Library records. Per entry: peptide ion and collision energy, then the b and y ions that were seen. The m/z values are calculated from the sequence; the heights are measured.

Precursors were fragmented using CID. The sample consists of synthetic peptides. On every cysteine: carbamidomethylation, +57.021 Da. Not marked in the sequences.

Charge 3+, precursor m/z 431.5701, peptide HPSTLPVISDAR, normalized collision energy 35
- 175.119: 3 y1
- 181.095: 1 y3++
- 212.103: 1 b4++
- 224.611: 2 y4++
- 235.119: 2 b2
- 246.156: 15 y2
- 268.645: 1 b5++
- 281.153: 57 y5++
- 317.171: 90 b6++
- 322.151: 1 b3
- 361.183: 24 y3
- 366.706: 39 b7++
- 379.214: 82 y7++
- 423.199: 86 b4
- 423.248: 86 b8++
- 435.756: 1 y8++
- 448.215: 100 y4
- 466.764: 33 b9++
- 486.280: 1 y9++
- 524.277: 4 b10++
- 536.283: 58 b5
- 559.796: 2 b11++
- 561.299: 73 y5
- 578.322: 2 y11++
- 633.336: 2 b6
- 660.367: 7 y6
- 732.404: 66 b7
- 757.420: 3 y7
- 845.488: 2 b8

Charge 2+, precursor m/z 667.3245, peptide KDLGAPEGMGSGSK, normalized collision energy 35
- 234.145: 1 y2
- 244.129: 11 b2
- 291.166: 1 y3
- 312.145: 1 y7++
- 356.187: 1 b7++
- 357.213: 9 b3
- 378.198: 1 y4
- 414.235: 2 b4
- 425.192: 1 y9++
- 435.220: 5 y5
- 450.218: 2 b9++
- 460.711: 1 y10++
- 478.729: 1 b10++
- 485.272: 29 b5
- 489.221: 1 y11++
- 522.245: 1 b11++
- 545.763: 1 y12++
- 566.260: 2 y6
- 582.325: 1 b6
- 594.272: 1 b13++
- 603.277: 1 y13++
- 623.282: 14 y7
- 711.367: 6 b7
- 752.324: 2 y8
- 768.389: 1 b8
- 849.377: 100 y9
- 899.429: 5 b9
- 920.414: 10 y10
- 956.451: 1 b10
- 977.436: 25 y11
- 1043.483: 2 b11
- 1090.520: 20 y12
- 1100.504: 2 b12
- 1187.536: 5 b13
- 1205.547: 24 y13

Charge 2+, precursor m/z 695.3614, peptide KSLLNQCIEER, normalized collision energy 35
- 216.134: 2 b2
- 304.162: 49 y2
- 329.218: 6 b3
- 353.663: 1 y5++
- 417.692: 1 y6++
- 433.204: 24 y3
- 442.302: 12 b4
- 474.714: 2 y7++
- 479.263: 1 b8++
- 531.256: 7 y8++
- 543.784: 1 b9++
- 546.288: 16 y4
- 556.345: 6 b5
- 587.798: 3 y9++
- 608.306: 1 b10++
- 631.314: 17 y10++
- 684.404: 4 b6
- 706.319: 36 y5
- 834.377: 37 y6
- 844.435: 4 b7
- 948.420: 100 y7
- 957.519: 11 b8
- 1061.504: 44 y8
- 1086.561: 49 b9
- 1174.589: 33 y9
- 1215.604: 13 b10
- 1261.620: 66 y10

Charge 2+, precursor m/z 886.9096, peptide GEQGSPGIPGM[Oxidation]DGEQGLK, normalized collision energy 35
- 260.197: 1 y2
- 315.130: 1 b3
- 317.218: 1 y3
- 372.151: 1 b4
- 445.277: 1 y4
- 459.183: 4 b5
- 524.242: 1 y10++
- 556.236: 1 b6
- 574.320: 1 y5
- 609.295: 1 y12++
- 613.258: 1 b7
- 631.341: 4 y6
- 657.822: 11 y13++
- 701.338: 2 y14++
- 726.342: 34 b8
- 729.848: 1 y15++
- 746.368: 2 y7
- 793.878: 4 y16++
- 823.394: 1 b9
- 858.399: 1 y17++
- 893.403: 1 y8
- 950.425: 1 y9
- 1027.451: 1 b11
- 1047.478: 100 y10
- 1142.478: 1 b12
- 1160.562: 1 y11
- 1199.500: 1 b13
- 1217.583: 2 y12
- 1314.636: 23 y13
- 1328.542: 1 b14
- 1401.668: 1 y14
- 1456.601: 1 b15
- 1458.689: 1 y15
- 1513.622: 1 b16
- 1586.748: 1 y16
- 1626.706: 1 b17

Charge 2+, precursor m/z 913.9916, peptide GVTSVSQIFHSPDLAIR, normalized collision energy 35
- 258.145: 1 b3
- 288.203: 2 y2
- 345.177: 2 b4
- 359.240: 5 y3
- 444.245: 4 b5
- 454.751: 2 y8++
- 472.324: 62 y4
- 528.285: 3 y9++
- 528.777: 3 b10++
- 531.277: 20 b6
- 572.293: 1 b11++
- 587.351: 4 y5
- 659.336: 5 b7
- 678.333: 1 b13++
- 684.404: 59 y6
- 692.373: 16 y12++
- 741.907: 7 y13++
- 770.394: 5 b15++
- 771.436: 87 y7
- 772.420: 40 b8
- 785.423: 13 y14++
- 826.936: 6 b16++
- 835.947: 21 y15++
- 885.481: 13 y16++
- 908.495: 18 y8
- 919.488: 2 b9
- 1055.563: 85 y9
- 1056.547: 100 b10
- 1143.579: 38 b11
- 1168.647: 33 y10
- 1240.632: 1 b12
- 1296.706: 10 y11
- 1355.659: 32 b13
- 1383.738: 25 y12
- 1468.743: 9 b14
- 1482.806: 1 y13
- 1539.780: 3 b15
- 1569.838: 2 y14
- 1652.864: 7 b16
- 1670.886: 1 y15

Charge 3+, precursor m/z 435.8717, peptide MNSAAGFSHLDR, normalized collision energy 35
- 175.119: 4 y1
- 202.119: 2 y3++
- 246.091: 40 b2
- 270.648: 3 y4++
- 290.146: 2 y2
- 314.164: 3 y5++
- 333.123: 6 b3
- 403.230: 5 y3
- 404.160: 3 b4
- 416.209: 40 y7++
- 451.728: 55 y8++
- 452.193: 40 b9++
- 475.197: 2 b5
- 487.246: 34 y9++
- 508.735: 1 b10++
- 540.289: 3 y4
- 566.248: 2 b11++
- 587.784: 100 y11++
- 627.321: 5 y5
- 679.287: 1 b7
- 766.319: 1 b8
- 774.389: 2 y6
- 831.411: 4 y7
- 902.448: 2 y8
- 903.378: 1 b9
- 973.485: 1 y9

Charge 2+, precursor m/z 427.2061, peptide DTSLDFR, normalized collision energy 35
- 175.119: 5 y1
- 217.082: 38 b2
- 275.653: 2 y4++
- 304.114: 5 b3
- 319.169: 6 y5++
- 322.187: 18 y2
- 369.693: 3 y6++
- 417.198: 16 b4
- 437.214: 35 y3
- 532.225: 8 b5
- 550.298: 27 y4
- 637.330: 100 y5
- 679.293: 1 b6

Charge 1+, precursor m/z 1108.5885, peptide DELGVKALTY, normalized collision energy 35
- 358.161: 4 b3
- 396.213: 11 y3
- 415.182: 20 b4
- 467.250: 1 y4
- 514.251: 34 b5
- 595.345: 33 y5
- 642.346: 12 b6
- 694.413: 6 y6
- 713.383: 71 b7
- 751.435: 13 y7
- 826.467: 100 b8
- 864.519: 26 y8
- 927.515: 64 b9
- 993.562: 36 y9

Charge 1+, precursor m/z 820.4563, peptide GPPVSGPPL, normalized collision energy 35
- 229.155: 2 y2
- 252.134: 2 b3
- 326.207: 100 y3
- 351.203: 4 b4
- 383.229: 9 y4
- 438.235: 20 b5
- 470.261: 19 y5
- 495.256: 15 b6
- 569.329: 1 y6
- 592.309: 13 b7
- 666.382: 26 y7
- 689.362: 62 b8
- 763.435: 5 y8